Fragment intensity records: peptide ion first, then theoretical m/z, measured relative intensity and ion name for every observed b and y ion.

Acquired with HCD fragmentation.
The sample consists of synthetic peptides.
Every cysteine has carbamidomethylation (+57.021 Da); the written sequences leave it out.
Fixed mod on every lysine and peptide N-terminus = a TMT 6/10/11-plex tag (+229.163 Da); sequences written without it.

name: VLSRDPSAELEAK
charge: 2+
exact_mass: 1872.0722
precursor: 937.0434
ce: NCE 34
masses: [329.239, 376.276, 442.323, 447.313, 576.355, 592.827, 649.369, 685.456, 689.440, 713.891, 716.386, 749.409, 772.928, 800.483, 818.482, 889.519, 1055.605, 1073.604, 1184.647, 1188.631, 1426.774, 1497.811]
heights: [280, 470, 120, 519, 150, 50, 50, 150, 170, 130, 60, 40, 40, 999, 70, 60, 60, 779, 100, 120, 140, 50]
assignment: ["b1", "y1", "b2", "y2", "y3", "b9(2+)", "b10(2+)", "b4", "y4", "b11(2+)", "y11(2+)", "b12(2+)", "y12(2+)", "b5", "y5", "y6", "b8", "y8", "b9", "y9", "b11", "b12"]

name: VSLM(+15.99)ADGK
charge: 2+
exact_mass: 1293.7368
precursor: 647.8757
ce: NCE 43
masses: [329.239, 376.276, 416.271, 433.297, 529.355, 548.324, 619.361, 676.390]
heights: [500, 150, 490, 999, 180, 130, 150, 40]
assignment: ["b1", "y1", "b2", "y2", "b3", "y3", "y4", "b4"]

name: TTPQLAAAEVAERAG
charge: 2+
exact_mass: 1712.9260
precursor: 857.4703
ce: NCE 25
masses: [303.178, 331.218, 432.266, 503.257, 602.326, 657.377, 692.365, 731.368, 770.461, 784.436, 802.405, 819.954, 841.498, 873.442, 912.535, 944.480, 983.572, 1057.564, 1112.615, 1211.683, 1282.675, 1383.723, 1411.763]
heights: [220, 390, 999, 70, 280, 140, 50, 50, 200, 300, 90, 170, 190, 160, 130, 210, 50, 80, 160, 60, 559, 180, 60]
assignment: ["y3", "b1", "b2", "y5", "y6", "b4", "y14(2+)", "y7", "b5", "b13(2+)", "y8", "b14(2+)", "b6", "y9", "b7", "y10", "b8", "y11", "b9", "b10", "y13", "y14", "b12"]

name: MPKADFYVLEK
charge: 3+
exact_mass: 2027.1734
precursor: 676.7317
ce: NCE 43
masses: [361.211, 376.276, 408.264, 443.783, 458.263, 501.296, 505.318, 574.831, 618.402, 656.362, 705.896, 717.471, 762.438, 815.521, 834.492, 880.534, 1001.585, 1027.603, 1142.630, 1148.654, 1213.667, 1311.717]
heights: [470, 450, 40, 30, 20, 999, 290, 200, 310, 200, 60, 140, 10, 10, 90, 60, 50, 70, 20, 10, 30, 20]
assignment: ["b1", "y1", "b3(2+)", "b4(2+)", "b2", "b5(2+)", "y2", "b6(2+)", "y3", "b7(2+)", "b8(2+)", "y4", "b9(2+)", "b3", "y10(2+)", "y5", "b5", "y6", "y7", "b6", "y8", "b7"]

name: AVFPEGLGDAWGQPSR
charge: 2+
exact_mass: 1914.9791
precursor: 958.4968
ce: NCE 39
masses: [175.119, 301.207, 359.204, 400.276, 487.262, 544.284, 547.344, 685.328, 730.363, 773.440, 801.400, 830.461, 943.545, 973.449, 1115.593, 1143.554, 1186.631, 1272.597, 1369.650, 1516.718, 1615.786]
heights: [200, 999, 190, 899, 40, 100, 519, 30, 50, 90, 759, 100, 30, 80, 140, 200, 50, 50, 400, 130, 60]
assignment: ["y1", "b1", "y3", "b2", "y4", "y5", "b3", "y13(2+)", "y6", "b5", "y7", "b6", "b7", "y9", "b9", "y11", "b10", "y12", "y13", "y14", "y15"]

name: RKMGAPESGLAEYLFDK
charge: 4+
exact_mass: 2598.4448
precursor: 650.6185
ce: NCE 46
masses: [367.232, 376.276, 386.271, 410.246, 437.788, 439.257, 458.264, 466.299, 491.303, 495.959, 501.818, 550.344, 614.865, 638.371, 658.381, 686.892, 743.434, 751.455, 778.953, 843.474, 914.518, 1002.628, 1228.724, 1372.777]
heights: [30, 999, 40, 50, 20, 60, 120, 30, 639, 50, 90, 40, 240, 699, 180, 899, 420, 130, 260, 190, 30, 30, 10, 30]
assignment: ["b6(3+)", "y1", "b1", "b7(3+)", "b3(2+)", "b8(3+)", "b9(3+)", "b4(2+)", "y2", "b10(3+)", "b5(2+)", "b6(2+)", "b7(2+)", "y3", "b8(2+)", "b9(2+)", "b10(2+)", "y4", "b11(2+)", "b12(2+)", "y5", "b5", "b7", "b9"]

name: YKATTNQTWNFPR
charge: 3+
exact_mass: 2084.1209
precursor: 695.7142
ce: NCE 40
masses: [175.119, 272.172, 375.749, 393.234, 411.268, 419.240, 461.792, 512.316, 533.283, 569.337, 633.366, 683.890, 719.362, 750.491, 776.930, 820.410, 833.951, 846.955, 922.576, 948.469, 956.012, 1023.624, 1062.512, 1137.667, 1163.559, 1264.607, 1335.644]
heights: [999, 639, 260, 360, 300, 250, 310, 290, 220, 420, 679, 599, 340, 140, 80, 390, 180, 170, 80, 230, 170, 90, 280, 90, 270, 240, 300]
assignment: ["y1", "y2", "b2(2+)", "b1", "b3(2+)", "y3", "b4(2+)", "b5(2+)", "y4", "b6(2+)", "b7(2+)", "b8(2+)", "y5", "b2", "b9(2+)", "y6", "b10(2+)", "y12(2+)", "b4", "y7", "b12(2+)", "b5", "y8", "b6", "y9", "y10", "y11"]

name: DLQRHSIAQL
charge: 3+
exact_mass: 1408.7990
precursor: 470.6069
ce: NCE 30
masses: [132.102, 260.160, 331.198, 345.197, 371.724, 440.254, 483.770, 531.314, 540.312, 575.830, 639.859]
heights: [160, 30, 10, 100, 40, 80, 460, 70, 559, 999, 569]
assignment: ["y1", "y2", "y3", "b1", "b4(2+)", "b5(2+)", "b6(2+)", "y5", "b7(2+)", "b8(2+)", "b9(2+)"]

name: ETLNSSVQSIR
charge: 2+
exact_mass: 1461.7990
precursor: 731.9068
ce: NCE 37
masses: [175.119, 288.203, 359.213, 375.235, 460.260, 503.294, 573.345, 602.362, 687.387, 689.394, 774.419, 776.426, 861.452, 890.469, 960.520, 1003.553, 1088.578, 1104.601, 1175.611, 1288.695]
heights: [999, 180, 919, 200, 699, 120, 529, 110, 569, 230, 420, 420, 969, 460, 480, 390, 290, 709, 150, 300]
assignment: ["y1", "y2", "b1", "y3", "b2", "y4", "b3", "y5", "b4", "y6", "b5", "y7", "b6", "y8", "b7", "y9", "b8", "y10", "b9", "b10"]